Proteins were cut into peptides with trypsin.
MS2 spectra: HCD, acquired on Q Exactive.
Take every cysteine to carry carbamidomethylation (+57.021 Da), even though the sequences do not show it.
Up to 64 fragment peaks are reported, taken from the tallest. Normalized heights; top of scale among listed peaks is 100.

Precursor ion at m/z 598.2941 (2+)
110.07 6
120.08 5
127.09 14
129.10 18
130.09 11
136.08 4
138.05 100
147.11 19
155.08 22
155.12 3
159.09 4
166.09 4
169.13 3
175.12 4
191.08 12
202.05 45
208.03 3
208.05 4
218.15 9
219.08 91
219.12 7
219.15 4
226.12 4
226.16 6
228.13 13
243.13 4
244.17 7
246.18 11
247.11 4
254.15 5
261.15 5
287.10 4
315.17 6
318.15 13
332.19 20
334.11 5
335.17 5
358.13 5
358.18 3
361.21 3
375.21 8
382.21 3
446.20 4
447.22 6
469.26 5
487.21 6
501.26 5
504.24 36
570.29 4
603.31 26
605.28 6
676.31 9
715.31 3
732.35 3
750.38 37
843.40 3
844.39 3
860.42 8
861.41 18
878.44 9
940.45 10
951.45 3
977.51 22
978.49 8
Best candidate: AM[+15.9949]VQFVGDNAK (very strong)
Theoretical neutral mass: 1194.5703 Da
Precursor mass error: +2.8 ppm
Matched intensity: 57%
Residues the ladder does not order: A1-M2
Fragment assignments:
b2: 219.08
y7: 750.38
y5: 504.24
y6: 603.31
y9: 977.51
b2-64: 155.08
y3: 332.19
y1: 147.11
y8-17: 861.41
y1-18: 129.10
b3: 318.15
internal-VQ: 228.13
a2: 191.08
y1-17: 130.09
y8: 878.44
y2: 218.15
y8-18: 860.42
internal-M[+15.9949]V-28: 219.12
y3-17: 315.17
y5-17: 487.21
y4: 447.22
F immonium: 120.08
internal-GDNA: 358.13
b3-64: 254.15
internal-GDN: 287.10
internal-M[+15.9949]V: 247.11
b4: 446.20
b4-64: 382.21